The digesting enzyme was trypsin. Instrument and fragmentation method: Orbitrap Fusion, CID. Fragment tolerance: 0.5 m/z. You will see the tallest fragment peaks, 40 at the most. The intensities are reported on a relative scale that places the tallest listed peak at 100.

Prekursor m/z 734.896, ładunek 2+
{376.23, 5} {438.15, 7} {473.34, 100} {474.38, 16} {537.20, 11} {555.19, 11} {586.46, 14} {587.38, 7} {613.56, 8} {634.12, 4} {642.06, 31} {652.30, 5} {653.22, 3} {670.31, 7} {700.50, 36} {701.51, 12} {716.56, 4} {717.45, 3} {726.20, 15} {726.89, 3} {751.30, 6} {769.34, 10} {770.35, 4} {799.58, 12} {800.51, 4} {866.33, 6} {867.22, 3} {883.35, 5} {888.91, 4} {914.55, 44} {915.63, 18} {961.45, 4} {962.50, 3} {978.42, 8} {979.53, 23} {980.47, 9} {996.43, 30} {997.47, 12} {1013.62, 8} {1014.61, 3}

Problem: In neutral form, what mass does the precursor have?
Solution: Evaluating 2 × (m/z − 1.00728) gives 1467.777 Da.

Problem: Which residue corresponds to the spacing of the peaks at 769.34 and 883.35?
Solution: Here the gap is 114.01, a match for asparagine (N) with its residue mass of 114.04.

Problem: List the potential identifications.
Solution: GEGPDVDVNLPK(+229.16) - almost certain, 99%

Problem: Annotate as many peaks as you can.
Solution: 376.23 -> y1; 438.15 -> b5-H2O; 473.34 -> y2; 474.38 -> y2 13C; 537.20 -> b6-H2O; 555.19 -> b6; 586.46 -> y3; 587.38 -> y3 13C; 613.56 -> y9 2+; 642.06 -> y10 2+; 652.30 -> b7-H2O; 653.22 -> b7-H2O 13C; 670.31 -> b7; 700.50 -> y4; 701.51 -> y4 13C; 726.20 -> prec-H2O 2+; 751.30 -> b8-H2O; 769.34 -> b8; 770.35 -> b8 13C; 799.58 -> y5; 800.51 -> y5 13C; 866.33 -> b9-NH3; 867.22 -> b9-NH3 13C; 883.35 -> b9; 914.55 -> y6; 915.63 -> y6 13C; 978.42 -> b10-H2O; 979.53 -> b10-NH3; 980.47 -> b10-NH3 13C; 996.43 -> b10; 997.47 -> b10 13C; 1013.62 -> y7; 1014.61 -> y7 13C

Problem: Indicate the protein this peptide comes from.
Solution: Neuroblast differentiation-associated protein AHNAK (AHNAK, Q09666), residues 2781 to 2792.

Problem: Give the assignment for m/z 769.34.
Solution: m/z 769.34 = b8; the first 8 residues (GEGPDVDV), charge 1+.

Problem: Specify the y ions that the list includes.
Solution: y1, y2, y3, y4, y5, y6, y7, y9 and y10.